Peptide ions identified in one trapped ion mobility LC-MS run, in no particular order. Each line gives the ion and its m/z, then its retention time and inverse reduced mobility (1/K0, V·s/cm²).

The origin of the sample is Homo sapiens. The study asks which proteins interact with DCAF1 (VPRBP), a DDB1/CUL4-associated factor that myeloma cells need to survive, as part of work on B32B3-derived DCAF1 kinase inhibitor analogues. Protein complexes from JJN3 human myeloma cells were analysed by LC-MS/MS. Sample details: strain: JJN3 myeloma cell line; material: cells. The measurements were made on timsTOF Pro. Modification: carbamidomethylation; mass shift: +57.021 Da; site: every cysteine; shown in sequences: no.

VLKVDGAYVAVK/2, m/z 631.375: 55.6 min, 1/K0 0.944
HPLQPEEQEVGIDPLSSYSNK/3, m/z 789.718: 76.2 min, 1/K0 0.912
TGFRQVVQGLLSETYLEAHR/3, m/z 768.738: 99.1 min, 1/K0 1.014
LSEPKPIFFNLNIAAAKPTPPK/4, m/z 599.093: 89.7 min, 1/K0 0.897
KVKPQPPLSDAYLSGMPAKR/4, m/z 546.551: 56.0 min, 1/K0 0.874
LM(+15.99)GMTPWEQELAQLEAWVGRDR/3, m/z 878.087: 113.5 min, 1/K0 1.060
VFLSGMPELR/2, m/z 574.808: 85.5 min, 1/K0 0.883
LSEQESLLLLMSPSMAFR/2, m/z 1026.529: 111.1 min, 1/K0 1.208
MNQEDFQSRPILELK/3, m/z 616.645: 73.4 min, 1/K0 0.801
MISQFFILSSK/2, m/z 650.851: 94.8 min, 1/K0 0.941
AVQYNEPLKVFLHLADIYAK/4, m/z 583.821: 108.2 min, 1/K0 0.915
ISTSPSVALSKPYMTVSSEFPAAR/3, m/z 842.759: 88.9 min, 1/K0 0.968
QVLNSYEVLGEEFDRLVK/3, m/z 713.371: 103.0 min, 1/K0 0.980
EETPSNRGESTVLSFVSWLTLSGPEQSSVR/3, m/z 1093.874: 112.2 min, 1/K0 1.053
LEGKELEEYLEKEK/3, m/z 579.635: 66.6 min, 1/K0 0.842
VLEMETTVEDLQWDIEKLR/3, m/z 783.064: 108.0 min, 1/K0 1.002
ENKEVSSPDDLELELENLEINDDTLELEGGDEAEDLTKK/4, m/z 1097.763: 107.1 min, 1/K0 1.158
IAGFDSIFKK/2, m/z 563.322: 73.8 min, 1/K0 0.898
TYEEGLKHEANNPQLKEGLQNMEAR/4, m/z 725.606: 63.3 min, 1/K0 0.976
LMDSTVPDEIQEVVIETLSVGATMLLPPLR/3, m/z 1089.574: 119.5 min, 1/K0 1.280
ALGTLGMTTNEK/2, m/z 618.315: 52.7 min, 1/K0 0.920
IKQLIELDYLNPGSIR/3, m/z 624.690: 93.2 min, 1/K0 0.876
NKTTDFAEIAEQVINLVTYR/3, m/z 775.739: 116.4 min, 1/K0 0.989
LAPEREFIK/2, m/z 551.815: 45.5 min, 1/K0 0.884
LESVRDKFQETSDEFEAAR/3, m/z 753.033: 69.0 min, 1/K0 0.944
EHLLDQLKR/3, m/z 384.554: 43.9 min, 1/K0 0.710
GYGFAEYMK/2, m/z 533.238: 68.9 min, 1/K0 0.867
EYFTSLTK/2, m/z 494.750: 57.8 min, 1/K0 0.830
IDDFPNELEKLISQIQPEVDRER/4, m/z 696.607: 109.9 min, 1/K0 0.925
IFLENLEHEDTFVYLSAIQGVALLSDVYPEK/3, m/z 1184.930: 118.8 min, 1/K0 1.385
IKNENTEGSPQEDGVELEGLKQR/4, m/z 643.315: 53.0 min, 1/K0 0.861
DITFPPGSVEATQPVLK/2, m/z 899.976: 89.3 min, 1/K0 1.100
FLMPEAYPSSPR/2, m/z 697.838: 74.6 min, 1/K0 0.974
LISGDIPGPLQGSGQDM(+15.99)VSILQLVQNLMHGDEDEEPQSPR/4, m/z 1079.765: 116.3 min, 1/K0 1.158
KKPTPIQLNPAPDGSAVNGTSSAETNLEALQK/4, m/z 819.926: 76.2 min, 1/K0 0.928
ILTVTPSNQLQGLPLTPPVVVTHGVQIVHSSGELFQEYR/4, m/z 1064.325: 108.0 min, 1/K0 1.179
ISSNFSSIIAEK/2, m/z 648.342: 72.5 min, 1/K0 0.932
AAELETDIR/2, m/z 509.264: 46.3 min, 1/K0 0.827
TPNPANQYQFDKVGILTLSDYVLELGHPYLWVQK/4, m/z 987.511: 115.2 min, 1/K0 1.096
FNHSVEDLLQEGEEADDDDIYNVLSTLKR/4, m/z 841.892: 109.5 min, 1/K0 0.972
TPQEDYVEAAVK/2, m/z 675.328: 57.4 min, 1/K0 0.972
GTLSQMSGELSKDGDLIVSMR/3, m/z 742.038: 94.6 min, 1/K0 0.987
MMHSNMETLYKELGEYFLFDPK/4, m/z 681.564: 108.7 min, 1/K0 0.907
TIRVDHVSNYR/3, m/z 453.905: 37.0 min, 1/K0 0.782
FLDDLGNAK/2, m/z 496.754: 59.2 min, 1/K0 0.833
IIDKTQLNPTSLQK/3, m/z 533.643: 53.9 min, 1/K0 0.819
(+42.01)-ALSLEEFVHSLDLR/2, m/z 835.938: 115.2 min, 1/K0 1.144